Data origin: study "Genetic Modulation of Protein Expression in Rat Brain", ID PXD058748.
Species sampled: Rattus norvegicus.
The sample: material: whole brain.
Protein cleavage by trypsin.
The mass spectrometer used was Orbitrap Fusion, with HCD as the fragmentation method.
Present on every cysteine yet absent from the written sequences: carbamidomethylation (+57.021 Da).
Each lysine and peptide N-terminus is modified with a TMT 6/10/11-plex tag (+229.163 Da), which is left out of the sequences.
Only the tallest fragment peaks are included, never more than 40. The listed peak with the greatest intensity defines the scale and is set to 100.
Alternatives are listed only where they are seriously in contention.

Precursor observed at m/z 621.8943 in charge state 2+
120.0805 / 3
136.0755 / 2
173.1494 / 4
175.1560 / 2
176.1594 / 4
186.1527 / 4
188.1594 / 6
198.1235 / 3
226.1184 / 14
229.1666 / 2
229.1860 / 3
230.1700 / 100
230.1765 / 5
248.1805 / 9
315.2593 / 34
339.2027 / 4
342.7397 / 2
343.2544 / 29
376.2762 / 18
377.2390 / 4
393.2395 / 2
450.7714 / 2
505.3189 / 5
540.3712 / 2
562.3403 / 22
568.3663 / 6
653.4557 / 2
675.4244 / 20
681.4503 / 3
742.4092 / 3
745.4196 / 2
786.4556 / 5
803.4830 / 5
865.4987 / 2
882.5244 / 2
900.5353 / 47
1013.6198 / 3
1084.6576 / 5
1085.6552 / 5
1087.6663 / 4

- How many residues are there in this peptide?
  7 residues in total.

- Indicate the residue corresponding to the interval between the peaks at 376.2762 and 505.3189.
  That is a gap of 129.0427, so it matches glutamate (E) (residue mass 129.0426).

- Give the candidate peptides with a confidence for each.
  1) LPQLGEK: almost certain

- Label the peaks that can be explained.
  198.1235 internal PQ-CO, 226.1184 internal PQ, 230.1700 intact tag, 315.2593 a1+, 339.2027 internal PQL, 343.2544 b1+, 376.2762 y1+, 393.2395 y5-H2O++, 450.7714 y6++, 505.3189 y2+, 540.3712 a3+, 562.3403 y3+, 568.3663 b3+, 653.4557 a4+, 675.4244 y4+, 681.4503 b4+, 786.4556 y5-NH3+, 803.4830 y5+, 882.5244 y6-H2O+, 900.5353 y6+

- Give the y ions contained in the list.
  y1, y2, y3, y4, y5 and y6.